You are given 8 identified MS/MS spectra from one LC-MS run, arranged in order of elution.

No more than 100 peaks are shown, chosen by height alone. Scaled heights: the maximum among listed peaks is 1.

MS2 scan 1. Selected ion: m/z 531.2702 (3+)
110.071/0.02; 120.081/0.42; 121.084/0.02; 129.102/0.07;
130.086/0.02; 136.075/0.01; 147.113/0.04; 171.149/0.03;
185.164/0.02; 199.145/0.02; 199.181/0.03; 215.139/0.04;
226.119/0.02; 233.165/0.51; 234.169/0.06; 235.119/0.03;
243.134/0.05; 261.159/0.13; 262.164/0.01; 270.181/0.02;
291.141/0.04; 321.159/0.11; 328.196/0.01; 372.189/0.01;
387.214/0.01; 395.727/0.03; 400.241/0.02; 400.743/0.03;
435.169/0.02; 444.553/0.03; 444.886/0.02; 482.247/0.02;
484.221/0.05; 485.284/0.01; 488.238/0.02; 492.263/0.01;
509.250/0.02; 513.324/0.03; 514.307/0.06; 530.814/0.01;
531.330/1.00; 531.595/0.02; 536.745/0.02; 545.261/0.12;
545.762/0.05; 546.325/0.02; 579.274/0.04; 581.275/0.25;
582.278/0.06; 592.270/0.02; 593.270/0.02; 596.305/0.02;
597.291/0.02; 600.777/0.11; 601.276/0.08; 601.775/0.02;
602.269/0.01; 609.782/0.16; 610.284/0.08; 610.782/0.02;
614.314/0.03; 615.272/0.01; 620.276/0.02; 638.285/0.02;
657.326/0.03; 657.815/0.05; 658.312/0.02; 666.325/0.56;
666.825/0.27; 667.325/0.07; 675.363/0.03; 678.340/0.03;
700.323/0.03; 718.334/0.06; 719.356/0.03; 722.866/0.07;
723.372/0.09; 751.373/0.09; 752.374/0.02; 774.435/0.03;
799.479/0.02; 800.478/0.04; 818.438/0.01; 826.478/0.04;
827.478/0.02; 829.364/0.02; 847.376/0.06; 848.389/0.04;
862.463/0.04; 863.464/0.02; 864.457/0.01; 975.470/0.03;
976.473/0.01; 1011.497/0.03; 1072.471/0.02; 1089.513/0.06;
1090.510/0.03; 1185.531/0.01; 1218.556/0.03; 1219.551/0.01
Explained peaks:
H immonium	110.071
F immonium	120.081
F immonium iso1	121.084
y_1-H2O	129.102
y_1-NH3	130.086
Y immonium	136.075
y_1	147.113
int(IE-CO)	215.139
a_2	233.165
a_2 iso1	234.169
int(HP)	235.119
int(IE)	243.134
b_2	261.159
b_2 iso1	262.164
y_4(2+)	291.141
y_2	321.159
int(ENK)	372.189
int(PYC[+71.0371])	435.169
y_10(3+)	444.553
y_10(3+) iso1	444.886
y_11(3+)	482.247
y_3	484.221
y_7(2+)	488.238
int(NKEH)	509.250
y_8-NH3(2+)	536.745
y_8(2+)	545.261
y_8(2+) iso1	545.762
y_4	581.275
y_4 iso1	582.278
y_9-H2O(2+)	600.777
y_9-H2O(2+) iso1	601.276
y_9-H2O(2+) iso2	601.775
y_9(2+)	609.782
y_9(2+) iso1	610.284
y_9(2+) iso2	610.782
y_10-NH3(2+)	657.815
y_10-NH3(2+) iso1	658.312
y_10(2+)	666.325
y_10(2+) iso1	666.825
y_10(2+) iso2	667.325
y_5	718.334
y_11(2+)	722.866
y_11(2+) iso1	723.372
y_6-H2O	829.364
y_6	847.376
y_7	975.470
y_7 iso1	976.473
y_8	1089.513
y_8 iso1	1090.510
y_9	1218.556
y_9 iso1	1219.551
Peptide call: FIIENKEHPYC[+71.0371]K, probability 90%
Likely interfering peptide: KSKPDYVVEAAAVSK, charge 3, m/z 531.30; its peaks: y_6 546.325, y_7 675.363, y_8 774.435, b_7 818.438

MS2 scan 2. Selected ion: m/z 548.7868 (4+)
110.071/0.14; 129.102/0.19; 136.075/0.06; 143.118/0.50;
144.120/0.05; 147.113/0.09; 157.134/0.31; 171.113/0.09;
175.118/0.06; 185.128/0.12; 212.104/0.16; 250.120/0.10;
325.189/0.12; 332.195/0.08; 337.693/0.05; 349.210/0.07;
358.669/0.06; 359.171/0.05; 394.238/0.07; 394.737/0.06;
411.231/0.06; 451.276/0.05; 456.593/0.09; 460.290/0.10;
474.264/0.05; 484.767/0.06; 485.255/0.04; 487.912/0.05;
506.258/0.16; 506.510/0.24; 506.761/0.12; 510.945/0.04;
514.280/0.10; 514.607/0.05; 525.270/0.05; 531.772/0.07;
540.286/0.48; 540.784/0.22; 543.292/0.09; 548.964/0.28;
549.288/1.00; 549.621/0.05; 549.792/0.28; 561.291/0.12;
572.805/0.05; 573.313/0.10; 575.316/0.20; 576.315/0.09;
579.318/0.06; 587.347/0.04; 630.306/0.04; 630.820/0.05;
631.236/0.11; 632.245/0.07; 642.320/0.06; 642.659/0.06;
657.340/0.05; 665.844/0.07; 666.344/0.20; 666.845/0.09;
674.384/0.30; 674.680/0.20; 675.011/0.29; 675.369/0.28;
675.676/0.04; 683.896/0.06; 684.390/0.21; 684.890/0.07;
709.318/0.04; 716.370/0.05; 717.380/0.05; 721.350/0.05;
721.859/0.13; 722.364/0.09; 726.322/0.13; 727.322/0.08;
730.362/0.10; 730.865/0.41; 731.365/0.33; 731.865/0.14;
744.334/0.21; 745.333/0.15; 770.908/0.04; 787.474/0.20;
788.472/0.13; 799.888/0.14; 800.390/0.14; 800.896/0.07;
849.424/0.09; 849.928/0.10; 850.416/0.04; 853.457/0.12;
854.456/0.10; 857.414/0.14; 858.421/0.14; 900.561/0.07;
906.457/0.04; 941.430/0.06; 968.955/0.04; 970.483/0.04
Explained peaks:
H immonium	110.071
y_1-H2O	129.102
a_2	143.118
a_2 iso1	144.120
y_1	147.113
b_2	171.113
y_3	349.210
y_13(3+)	487.912
y_18(4+)	506.258
y_18(4+) iso1	506.510
y_18(4+) iso2	506.761
y_5	561.291
y_17(3+)	642.320
y_17(3+) iso1	642.659
y_18(3+)	674.680
y_18(3+) iso1	675.011
y_14(2+)	799.888
y_14(2+) iso1	800.390
y_14(2+) iso2	800.896
y_15(2+)	849.424
y_15(2+) iso1	849.928
y_8	941.430
Peptide call: GIPNIVHGVNHLEHNPDTTK, probability 99%

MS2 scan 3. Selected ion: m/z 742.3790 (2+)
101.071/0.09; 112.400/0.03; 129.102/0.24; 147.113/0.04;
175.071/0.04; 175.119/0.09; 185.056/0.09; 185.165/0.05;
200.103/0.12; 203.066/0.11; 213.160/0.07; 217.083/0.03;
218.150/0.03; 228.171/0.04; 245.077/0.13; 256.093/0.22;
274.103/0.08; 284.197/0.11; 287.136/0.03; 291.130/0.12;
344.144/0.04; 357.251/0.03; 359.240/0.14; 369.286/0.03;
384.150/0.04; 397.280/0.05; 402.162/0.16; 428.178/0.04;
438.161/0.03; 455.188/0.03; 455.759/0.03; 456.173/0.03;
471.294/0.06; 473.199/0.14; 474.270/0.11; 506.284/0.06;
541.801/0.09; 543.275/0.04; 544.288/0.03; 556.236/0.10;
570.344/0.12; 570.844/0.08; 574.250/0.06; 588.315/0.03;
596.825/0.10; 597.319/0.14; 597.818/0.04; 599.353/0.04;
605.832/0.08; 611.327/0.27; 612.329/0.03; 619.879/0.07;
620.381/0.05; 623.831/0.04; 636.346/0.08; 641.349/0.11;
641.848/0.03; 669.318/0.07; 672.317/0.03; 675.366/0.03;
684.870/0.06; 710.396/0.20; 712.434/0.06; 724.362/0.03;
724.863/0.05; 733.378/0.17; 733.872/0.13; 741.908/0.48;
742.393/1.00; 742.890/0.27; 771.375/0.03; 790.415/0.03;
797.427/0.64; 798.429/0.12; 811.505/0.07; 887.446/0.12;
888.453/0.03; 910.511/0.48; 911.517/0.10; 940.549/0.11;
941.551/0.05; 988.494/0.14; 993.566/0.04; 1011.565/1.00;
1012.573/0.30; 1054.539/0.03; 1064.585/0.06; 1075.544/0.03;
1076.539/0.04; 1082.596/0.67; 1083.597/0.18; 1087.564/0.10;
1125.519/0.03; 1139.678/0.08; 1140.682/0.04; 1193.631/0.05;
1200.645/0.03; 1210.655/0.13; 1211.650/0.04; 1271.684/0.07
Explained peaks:
Q immonium	101.071
a_2	175.071
y_1	175.119
b_2-H2O	185.056
int(AQ)	200.103
b_2	203.066
b_3-H2O	256.093
b_3	274.103
int(SAQ)	287.136
y_3	359.240
b_4-H2O	384.150
b_4	402.162
b_5-H2O	455.188
y_8(2+)	455.759
b_5-NH3	456.173
b_5	473.199
y_4	474.270
y_9(2+)	506.284
y_10(2+)	541.801
b_6-H2O	556.236
b_6	574.250
y_11-H2O(2+)	596.825
y_11-NH3(2+)	597.319
y_11-NH3(2+) iso1	597.818
y_11(2+)	605.832
y_5	611.327
y_5 iso1	612.329
y_12(2+)	641.349
y_12(2+) iso1	641.848
b_7-H2O	669.318
y_13(2+)	684.870
y_6	710.396
parent-H2O(2+)	733.378
y_7	797.427
y_7 iso1	798.429
y_8	910.511
y_8 iso1	911.517
y_9	1011.565
y_9 iso1	1012.573
y_10-H2O	1064.585
y_10	1082.596
y_10 iso1	1083.597
b_11	1125.519
y_11-NH3	1193.631
y_11	1210.655
y_11 iso1	1211.650
Peptide call: DSAQATLSVHDALR, probability 99%

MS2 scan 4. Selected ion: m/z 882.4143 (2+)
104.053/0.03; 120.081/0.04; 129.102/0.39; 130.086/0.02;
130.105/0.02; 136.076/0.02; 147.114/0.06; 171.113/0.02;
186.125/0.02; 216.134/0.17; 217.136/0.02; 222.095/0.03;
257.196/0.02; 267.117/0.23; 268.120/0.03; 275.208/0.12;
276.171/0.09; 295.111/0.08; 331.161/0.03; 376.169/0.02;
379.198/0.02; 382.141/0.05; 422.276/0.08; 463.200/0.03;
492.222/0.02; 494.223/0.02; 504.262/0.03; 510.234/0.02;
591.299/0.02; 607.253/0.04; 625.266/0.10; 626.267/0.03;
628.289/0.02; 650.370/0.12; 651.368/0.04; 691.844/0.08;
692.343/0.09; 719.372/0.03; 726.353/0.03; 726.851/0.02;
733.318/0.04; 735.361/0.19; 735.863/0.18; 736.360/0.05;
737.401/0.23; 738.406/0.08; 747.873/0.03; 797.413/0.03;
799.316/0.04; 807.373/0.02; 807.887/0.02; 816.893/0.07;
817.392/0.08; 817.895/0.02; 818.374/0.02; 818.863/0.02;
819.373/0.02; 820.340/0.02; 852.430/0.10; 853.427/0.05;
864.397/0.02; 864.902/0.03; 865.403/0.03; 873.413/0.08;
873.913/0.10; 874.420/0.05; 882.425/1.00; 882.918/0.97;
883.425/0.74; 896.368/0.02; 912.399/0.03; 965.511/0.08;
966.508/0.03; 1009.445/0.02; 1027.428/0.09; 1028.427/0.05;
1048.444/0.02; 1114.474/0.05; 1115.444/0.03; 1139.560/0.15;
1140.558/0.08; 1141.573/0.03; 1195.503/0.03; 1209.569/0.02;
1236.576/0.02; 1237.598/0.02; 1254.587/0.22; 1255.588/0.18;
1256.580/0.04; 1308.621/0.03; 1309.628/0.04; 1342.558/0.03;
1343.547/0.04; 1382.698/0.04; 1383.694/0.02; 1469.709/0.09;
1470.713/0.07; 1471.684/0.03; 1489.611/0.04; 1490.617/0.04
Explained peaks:
M immonium	104.053
F immonium	120.081
y_1-H2O	129.102
y_1-NH3	130.086
y_1-H2O iso1	130.105
Y immonium	136.076
y_1	147.114
int(SK)	216.134
int(SK) iso1	217.136
y_2-H2O	257.196
a_2	267.117
a_2 iso1	268.120
y_2	275.208
int(FK)	276.171
b_2	295.111
int(SKD)	331.161
int(PMF)	376.169
int(YSK)	379.198
b_3	382.141
y_3	422.276
int(SPMF)	463.200
b_4-H2O	492.222
int(YSKD)	494.223
int(PMFK)	504.262
b_4	510.234
b_5-H2O	607.253
b_5	625.266
b_5 iso1	626.267
y_5	650.370
y_5 iso1	651.368
y_11(2+)	691.844
y_11(2+) iso1	692.343
y_12-H2O(2+)	726.353
y_12-H2O(2+) iso1	726.851
y_12(2+)	735.361
y_12(2+) iso1	735.863
y_12(2+) iso2	736.360
y_6	737.401
y_6 iso1	738.406
b_6	799.316
y_13-H2O(2+)	807.887
y_13(2+)	816.893
y_13(2+) iso1	817.392
y_13(2+) iso2	817.895
y_7	852.430
y_7 iso1	853.427
parent-H2O(2+)	873.413
parent-NH3(2+)	873.913
parent-NH3(2+) iso1	874.420
b_7	912.399
y_8	965.511
y_8 iso1	966.508
b_8	1027.428
b_8 iso1	1028.427
b_9	1114.474
y_9	1139.560
y_9 iso1	1140.558
y_10-H2O	1236.576
y_10	1254.587
y_10 iso1	1255.588
y_10 iso2	1256.580
b_11	1342.558
y_11	1382.698
y_11 iso1	1383.694
y_12	1469.709
y_12 iso1	1470.713
b_12	1489.611
b_12 iso1	1490.617
Peptide call: MYSKDC[+71.0371]LDSPMFKK, probability 90%

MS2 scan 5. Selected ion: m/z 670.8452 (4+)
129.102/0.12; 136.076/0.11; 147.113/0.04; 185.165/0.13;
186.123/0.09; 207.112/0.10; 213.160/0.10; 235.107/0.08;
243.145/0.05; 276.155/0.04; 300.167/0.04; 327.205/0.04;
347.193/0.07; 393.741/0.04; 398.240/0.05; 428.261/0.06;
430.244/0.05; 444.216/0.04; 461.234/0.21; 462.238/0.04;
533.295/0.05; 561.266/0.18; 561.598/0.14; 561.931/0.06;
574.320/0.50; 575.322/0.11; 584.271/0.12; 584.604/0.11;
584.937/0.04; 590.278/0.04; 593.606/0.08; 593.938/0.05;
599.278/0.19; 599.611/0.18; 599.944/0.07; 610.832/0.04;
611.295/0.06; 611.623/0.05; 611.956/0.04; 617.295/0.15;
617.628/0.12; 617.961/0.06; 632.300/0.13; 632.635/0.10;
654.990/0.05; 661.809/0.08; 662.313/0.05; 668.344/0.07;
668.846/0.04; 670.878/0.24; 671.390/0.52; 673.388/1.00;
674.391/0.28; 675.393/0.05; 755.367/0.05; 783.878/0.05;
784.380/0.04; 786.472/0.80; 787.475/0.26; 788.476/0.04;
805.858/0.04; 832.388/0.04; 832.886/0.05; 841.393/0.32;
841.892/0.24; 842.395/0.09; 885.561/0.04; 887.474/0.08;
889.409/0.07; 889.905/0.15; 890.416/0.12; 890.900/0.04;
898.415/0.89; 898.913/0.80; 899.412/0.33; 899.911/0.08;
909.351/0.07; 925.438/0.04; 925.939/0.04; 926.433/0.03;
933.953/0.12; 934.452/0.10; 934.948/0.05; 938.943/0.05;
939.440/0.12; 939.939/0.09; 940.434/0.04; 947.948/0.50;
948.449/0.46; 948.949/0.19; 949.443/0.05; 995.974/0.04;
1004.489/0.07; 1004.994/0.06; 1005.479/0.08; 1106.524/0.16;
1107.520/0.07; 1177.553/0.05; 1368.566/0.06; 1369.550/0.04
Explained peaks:
y_1-H2O	129.102
y_1	147.113
int(VI-CO)	185.165
b_2	186.123
int(VI)	213.160
int(KN)	243.145
y_2	276.155
b_3	300.167
int(NVI)	327.205
y_3	347.193
y_7(2+)	393.741
int(VINA)	398.240
b_4	428.261
y_4	461.234
y_4 iso1	462.238
b_15(3+)	561.266
b_15(3+) iso1	561.598
b_15(3+) iso2	561.931
y_5	574.320
y_5 iso1	575.322
b_16(3+)	599.278
b_16(3+) iso1	599.611
b_16(3+) iso2	599.944
b_11(2+)	610.832
b_17(3+)	632.300
b_17(3+) iso1	632.635
b_12(2+)	668.344
b_12(2+) iso1	668.846
y_6	673.388
y_6 iso1	674.391
y_6 iso2	675.393
b_13(2+)	755.367
b_14(2+)	783.878
b_14(2+) iso1	784.380
y_7	786.472
y_7 iso1	787.475
y_7 iso2	788.476
b_15-H2O(2+)	832.388
b_15-NH3(2+)	832.886
b_15(2+)	841.393
b_15(2+) iso1	841.892
b_15(2+) iso2	842.395
b_8	887.474
b_16-H2O(2+)	889.409
b_16-NH3(2+)	889.905
b_16(2+)	898.415
b_16(2+) iso1	898.913
b_16(2+) iso2	899.412
b_16(2+) iso3	899.911
b_17-H2O(2+)	938.943
b_17-NH3(2+)	939.440
b_17-NH3(2+) iso1	939.939
b_17-NH3(2+) iso2	940.434
b_17(2+)	947.948
b_17(2+) iso1	948.449
b_17(2+) iso2	948.949
b_17(2+) iso3	949.443
b_18-NH3(2+)	995.974
b_18(2+)	1004.489
b_18(2+) iso1	1004.994
Peptide call: GKNKPNFTPHVDC[+71.0371]GDNVIVINAEK, probability 90%

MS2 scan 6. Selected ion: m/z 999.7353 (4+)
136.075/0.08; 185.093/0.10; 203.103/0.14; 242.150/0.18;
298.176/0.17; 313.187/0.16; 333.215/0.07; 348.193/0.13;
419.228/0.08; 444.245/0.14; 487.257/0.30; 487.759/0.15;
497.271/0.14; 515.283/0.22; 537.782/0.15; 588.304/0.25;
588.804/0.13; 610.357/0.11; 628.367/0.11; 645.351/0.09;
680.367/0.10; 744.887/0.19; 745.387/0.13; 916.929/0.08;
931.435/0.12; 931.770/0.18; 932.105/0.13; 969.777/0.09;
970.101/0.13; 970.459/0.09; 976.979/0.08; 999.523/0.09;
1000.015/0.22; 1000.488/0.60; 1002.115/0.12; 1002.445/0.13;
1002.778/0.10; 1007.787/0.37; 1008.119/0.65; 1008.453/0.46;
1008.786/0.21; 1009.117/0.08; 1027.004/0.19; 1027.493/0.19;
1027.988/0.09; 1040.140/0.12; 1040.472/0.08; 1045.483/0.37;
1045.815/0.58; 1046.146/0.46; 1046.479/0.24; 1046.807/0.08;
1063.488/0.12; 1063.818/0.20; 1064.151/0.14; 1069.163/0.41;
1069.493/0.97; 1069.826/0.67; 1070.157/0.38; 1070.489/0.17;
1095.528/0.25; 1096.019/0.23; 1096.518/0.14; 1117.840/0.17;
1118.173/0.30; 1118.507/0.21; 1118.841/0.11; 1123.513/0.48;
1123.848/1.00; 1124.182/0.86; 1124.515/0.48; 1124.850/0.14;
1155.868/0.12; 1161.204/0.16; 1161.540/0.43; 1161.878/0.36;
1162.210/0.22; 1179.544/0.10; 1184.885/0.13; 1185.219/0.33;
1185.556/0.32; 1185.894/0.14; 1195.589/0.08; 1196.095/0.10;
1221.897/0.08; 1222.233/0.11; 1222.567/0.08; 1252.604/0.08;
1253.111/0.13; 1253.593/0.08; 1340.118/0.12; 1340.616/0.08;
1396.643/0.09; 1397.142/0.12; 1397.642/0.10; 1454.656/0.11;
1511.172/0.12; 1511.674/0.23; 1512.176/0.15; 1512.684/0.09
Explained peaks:
Y immonium	136.075
b_2-H2O	185.093
b_2	203.103
int(LQ)	242.150
b_3-H2O	298.176
int(LQA)	313.187
int(ALY)	348.193
int(ALYA)	419.228
b_4	444.245
y_8(2+)	487.257
y_8(2+) iso1	487.759
b_5-H2O	497.271
b_5	515.283
y_9(2+)	537.782
y_10(2+)	588.304
y_10(2+) iso1	588.804
b_6-H2O	610.357
b_6	628.367
y_12(2+)	680.367
y_13(2+)	744.887
y_13(2+) iso1	745.387
y_24(3+)	931.435
y_24(3+) iso1	931.770
y_24(3+) iso2	932.105
y_25(3+)	969.777
y_26(3+)	1007.787
y_26(3+) iso1	1008.119
y_26(3+) iso2	1008.453
y_26(3+) iso3	1008.786
y_18(2+)	1027.004
y_27(3+)	1045.483
y_27(3+) iso1	1045.815
y_27(3+) iso2	1046.146
y_27(3+) iso3	1046.479
y_28(3+)	1069.163
y_28(3+) iso1	1069.493
y_28(3+) iso2	1069.826
y_28(3+) iso3	1070.157
y_19(2+)	1095.528
y_29(3+)	1123.513
y_29(3+) iso1	1123.848
y_29(3+) iso2	1124.182
y_29(3+) iso3	1124.515
y_30(3+)	1161.204
y_30(3+) iso1	1161.540
y_30(3+) iso2	1161.878
y_30(3+) iso3	1162.210
y_31(3+)	1184.885
y_31(3+) iso1	1185.219
y_31(3+) iso2	1185.556
y_31(3+) iso3	1185.894
y_21(2+)	1195.589
y_21(2+) iso1	1196.095
y_22(2+)	1252.604
y_22(2+) iso1	1253.111
y_24(2+)	1396.643
y_24(2+) iso1	1397.142
y_24(2+) iso2	1397.642
y_26(2+)	1511.172
y_26(2+) iso1	1511.674
y_26(2+) iso2	1512.176
y_26(2+) iso3	1512.684
Peptide call: TTLQALYAINDNC[+71.0371]NSLHTNAYDEAITTPTEESVRR, probability 90%

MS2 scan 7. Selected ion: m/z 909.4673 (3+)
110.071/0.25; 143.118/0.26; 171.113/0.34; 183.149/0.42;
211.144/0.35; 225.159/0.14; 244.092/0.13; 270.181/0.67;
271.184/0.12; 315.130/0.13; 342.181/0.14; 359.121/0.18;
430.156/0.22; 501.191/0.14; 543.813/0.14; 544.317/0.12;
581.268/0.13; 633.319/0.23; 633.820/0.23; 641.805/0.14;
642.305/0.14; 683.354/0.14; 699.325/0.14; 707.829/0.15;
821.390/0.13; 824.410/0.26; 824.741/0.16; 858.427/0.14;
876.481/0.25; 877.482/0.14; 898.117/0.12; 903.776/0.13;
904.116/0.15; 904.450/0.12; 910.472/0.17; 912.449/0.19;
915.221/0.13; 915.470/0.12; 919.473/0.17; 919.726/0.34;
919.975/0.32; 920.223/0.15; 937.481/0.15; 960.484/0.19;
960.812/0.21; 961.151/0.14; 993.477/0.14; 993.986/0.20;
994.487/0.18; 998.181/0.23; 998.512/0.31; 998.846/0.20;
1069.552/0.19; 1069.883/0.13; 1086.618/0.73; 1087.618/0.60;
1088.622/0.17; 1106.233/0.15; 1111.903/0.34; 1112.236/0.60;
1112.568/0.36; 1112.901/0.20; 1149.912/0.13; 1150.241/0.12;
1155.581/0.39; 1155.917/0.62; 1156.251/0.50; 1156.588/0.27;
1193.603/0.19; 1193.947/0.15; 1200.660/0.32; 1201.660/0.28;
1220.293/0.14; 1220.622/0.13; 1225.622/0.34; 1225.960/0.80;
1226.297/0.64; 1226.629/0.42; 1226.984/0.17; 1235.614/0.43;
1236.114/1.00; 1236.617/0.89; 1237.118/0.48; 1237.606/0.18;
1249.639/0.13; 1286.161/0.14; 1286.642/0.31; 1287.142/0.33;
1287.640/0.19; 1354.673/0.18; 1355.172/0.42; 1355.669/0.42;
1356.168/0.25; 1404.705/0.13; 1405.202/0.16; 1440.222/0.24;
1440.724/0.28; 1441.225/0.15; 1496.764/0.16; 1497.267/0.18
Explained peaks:
H immonium	110.071
y_10(2+)	543.813
y_10(2+) iso1	544.317
b_5	581.268
b_12(2+)	641.805
b_12(2+) iso1	642.305
y_8	876.481
y_8 iso1	877.482
y_10	1086.618
y_10 iso1	1087.618
y_10 iso2	1088.622
y_11	1200.660
y_11 iso1	1201.660
y_24-H2O(2+)	1286.161
y_24-NH3(2+)	1286.642
y_24-NH3(2+) iso1	1287.142
y_24-NH3(2+) iso2	1287.640
Peptide call: HSENLKDSNSVAMLNPLSSDLSVLR, probability 90%

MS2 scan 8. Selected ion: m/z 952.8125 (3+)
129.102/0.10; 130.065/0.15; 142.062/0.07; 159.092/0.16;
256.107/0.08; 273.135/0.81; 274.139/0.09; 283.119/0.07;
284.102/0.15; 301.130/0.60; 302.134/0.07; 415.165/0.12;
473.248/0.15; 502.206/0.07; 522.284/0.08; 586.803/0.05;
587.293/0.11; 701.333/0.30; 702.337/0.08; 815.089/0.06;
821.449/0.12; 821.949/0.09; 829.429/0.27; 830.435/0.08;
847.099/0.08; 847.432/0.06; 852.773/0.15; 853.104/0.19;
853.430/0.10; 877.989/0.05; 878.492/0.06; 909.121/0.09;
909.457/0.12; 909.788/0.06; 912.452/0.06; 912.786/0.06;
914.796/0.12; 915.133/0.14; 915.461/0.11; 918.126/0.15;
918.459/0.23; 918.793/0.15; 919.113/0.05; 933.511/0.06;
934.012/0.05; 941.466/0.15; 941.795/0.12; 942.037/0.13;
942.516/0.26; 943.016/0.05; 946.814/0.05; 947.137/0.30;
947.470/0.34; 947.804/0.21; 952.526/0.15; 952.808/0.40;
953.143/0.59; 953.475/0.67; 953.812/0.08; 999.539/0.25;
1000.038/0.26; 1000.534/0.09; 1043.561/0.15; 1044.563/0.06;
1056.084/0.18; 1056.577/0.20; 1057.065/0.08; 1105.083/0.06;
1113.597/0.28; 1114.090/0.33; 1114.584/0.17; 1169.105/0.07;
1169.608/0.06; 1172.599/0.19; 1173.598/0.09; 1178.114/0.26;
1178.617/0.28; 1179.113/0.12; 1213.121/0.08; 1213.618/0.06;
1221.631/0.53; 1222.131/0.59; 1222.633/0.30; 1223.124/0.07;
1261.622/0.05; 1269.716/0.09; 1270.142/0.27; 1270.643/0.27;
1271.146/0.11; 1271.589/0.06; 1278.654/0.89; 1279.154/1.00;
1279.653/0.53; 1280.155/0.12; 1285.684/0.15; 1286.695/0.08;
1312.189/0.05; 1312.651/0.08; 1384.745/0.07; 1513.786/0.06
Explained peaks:
W immonium	159.092
a_2	273.135
a_2 iso1	274.139
b_2-H2O	283.119
b_2-NH3	284.102
b_2	301.130
b_2 iso1	302.134
b_3	415.165
y_4	473.248
b_4	502.206
y_9(2+)	522.284
y_10(2+)	586.803
y_5	587.293
y_6	701.333
y_6 iso1	702.337
y_14(2+)	821.449
y_14(2+) iso1	821.949
y_7	829.429
y_7 iso1	830.435
y_22(3+)	852.773
y_22(3+) iso1	853.104
y_15(2+)	877.989
y_15(2+) iso1	878.492
y_23(3+)	914.796
y_23(3+) iso1	915.133
y_23(3+) iso2	915.461
y_16-NH3(2+)	933.511
y_16-NH3(2+) iso1	934.012
y_16(2+)	942.037
y_8	942.516
parent-H2O(3+)	946.814
parent-NH3(3+)	947.137
parent-NH3(3+) iso1	947.470
parent-NH3(3+) iso2	947.804
parent(3+)	952.808
parent(3+) iso1	953.143
parent(3+) iso2	953.475
parent(3+) iso3	953.812
y_17(2+)	999.539
y_17(2+) iso1	1000.038
y_17(2+) iso2	1000.534
y_9	1043.561
y_9 iso1	1044.563
y_18(2+)	1056.084
y_18(2+) iso1	1056.577
y_19-NH3(2+)	1105.083
y_19(2+)	1113.597
y_19(2+) iso1	1114.090
y_19(2+) iso2	1114.584
y_20-H2O(2+)	1169.105
y_20-H2O(2+) iso1	1169.608
y_10	1172.599
y_10 iso1	1173.598
y_20(2+)	1178.114
y_20(2+) iso1	1178.617
y_20(2+) iso2	1179.113
y_21-NH3(2+)	1213.121
y_21-NH3(2+) iso1	1213.618
y_21(2+)	1221.631
y_21(2+) iso1	1222.131
y_21(2+) iso2	1222.633
y_21(2+) iso3	1223.124
y_22-NH3(2+)	1270.142
y_22-NH3(2+) iso1	1270.643
y_22-NH3(2+) iso2	1271.146
y_22(2+)	1278.654
y_22(2+) iso1	1279.154
y_22(2+) iso2	1279.653
y_22(2+) iso3	1280.155
y_11	1285.684
y_11 iso1	1286.695
y_12	1384.745
y_13	1513.786
Peptide call: NWNSEDIDQIKEVIETLKNNPNSR, probability 99%

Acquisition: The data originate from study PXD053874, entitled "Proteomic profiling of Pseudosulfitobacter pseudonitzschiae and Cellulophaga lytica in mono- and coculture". Organisms in this study: Cellulophaga lytica and Pseudosulfitobacter pseudonitzschiae. Experimental condition: material: cells from agar colonies; medium: RMAR agar (1.2% agar). Digestion was done with trypsin. Instrument = Orbitrap Exploris 480; fragmentation = HCD.